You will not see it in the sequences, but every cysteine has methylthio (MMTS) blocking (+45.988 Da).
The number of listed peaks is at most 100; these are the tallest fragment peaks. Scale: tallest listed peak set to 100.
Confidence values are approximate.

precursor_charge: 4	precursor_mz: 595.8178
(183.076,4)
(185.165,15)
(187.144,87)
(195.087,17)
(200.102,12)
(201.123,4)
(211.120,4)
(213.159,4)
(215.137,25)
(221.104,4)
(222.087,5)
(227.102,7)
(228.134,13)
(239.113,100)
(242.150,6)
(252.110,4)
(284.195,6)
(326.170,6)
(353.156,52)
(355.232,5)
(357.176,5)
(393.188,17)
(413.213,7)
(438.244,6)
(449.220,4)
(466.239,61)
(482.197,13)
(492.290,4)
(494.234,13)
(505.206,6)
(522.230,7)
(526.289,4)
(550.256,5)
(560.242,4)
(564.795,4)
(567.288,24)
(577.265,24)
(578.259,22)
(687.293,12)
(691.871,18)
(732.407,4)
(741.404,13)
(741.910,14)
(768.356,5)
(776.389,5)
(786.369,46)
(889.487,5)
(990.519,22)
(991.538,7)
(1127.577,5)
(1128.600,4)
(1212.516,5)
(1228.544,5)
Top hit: AQSSSPEVIVAALHTLYSIHEK - high, 99%
Modified residues: none
Molecular formula: C106H170N28O34
Share of listed intensity explained: 26%
Bond coverage: 11 of 21
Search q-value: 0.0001
Protein: AP-2 complex subunit beta (APL1, P27351)
Location: 178-199
What each peak is: 183.076 -> b2-NH3, 200.102 -> b2, 242.150 -> int. VAA, 284.195 -> int. IVA, 326.170 -> int. PEV, 355.232 -> int. IVAA, 413.213 -> y3, 526.289 -> y4, 687.293 -> b7, 691.871 -> y12^2, 732.407 -> y13-H2O^2, 741.404 -> y13^2, 741.910 -> y13^2+i, 768.356 -> b8-H2O, 776.389 -> y6, 786.369 -> b8, 889.487 -> y7, 990.519 -> y8, 1127.577 -> y9

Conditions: organism=Saccharomyces cerevisiae. Sample details: material: whole cell lysate, affinity pulldown eluate; medium: YPD; time: mid-exponential phase. Proteins were cut into peptides with trypsin. Acquisition instrument: Q Exactive.